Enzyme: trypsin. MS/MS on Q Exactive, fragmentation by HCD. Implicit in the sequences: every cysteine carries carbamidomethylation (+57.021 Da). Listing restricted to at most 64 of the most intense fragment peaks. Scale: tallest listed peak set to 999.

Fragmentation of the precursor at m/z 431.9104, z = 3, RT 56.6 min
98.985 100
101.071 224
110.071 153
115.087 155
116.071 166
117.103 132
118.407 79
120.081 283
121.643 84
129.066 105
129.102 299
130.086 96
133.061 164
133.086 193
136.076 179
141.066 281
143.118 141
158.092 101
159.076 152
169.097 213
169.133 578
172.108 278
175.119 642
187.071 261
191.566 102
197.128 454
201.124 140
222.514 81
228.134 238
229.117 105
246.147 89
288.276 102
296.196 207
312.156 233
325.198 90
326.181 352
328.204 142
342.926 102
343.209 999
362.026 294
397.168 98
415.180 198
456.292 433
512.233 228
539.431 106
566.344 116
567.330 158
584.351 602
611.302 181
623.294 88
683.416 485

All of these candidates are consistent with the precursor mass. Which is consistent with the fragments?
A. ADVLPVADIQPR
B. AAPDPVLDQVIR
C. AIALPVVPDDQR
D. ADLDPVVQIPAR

Answer: D

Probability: 99%
Identified fragments: {"y3": 343.21, "y1": 175.12, "y5": 584.35, "int(PV-28)": 169.13, "y6": 683.42, "int(PV)": 197.13, "y4": 456.29, "y3-17": 326.18, "y3^2+": 172.11, "b2": 187.07, "int(VQ)": 228.13, "int(DPV)": 312.16, "b5": 512.23, "immonium Q": 101.07, "int(PA)": 169.10, "int(PVV)": 296.20, "b4": 415.18, "b6": 611.30, "y5-17": 567.33, "a2": 159.08, "int(DL-28)": 201.12, "int(DL)": 229.12, "y1-17": 158.09, "b4-18": 397.17, "y3-18": 325.20}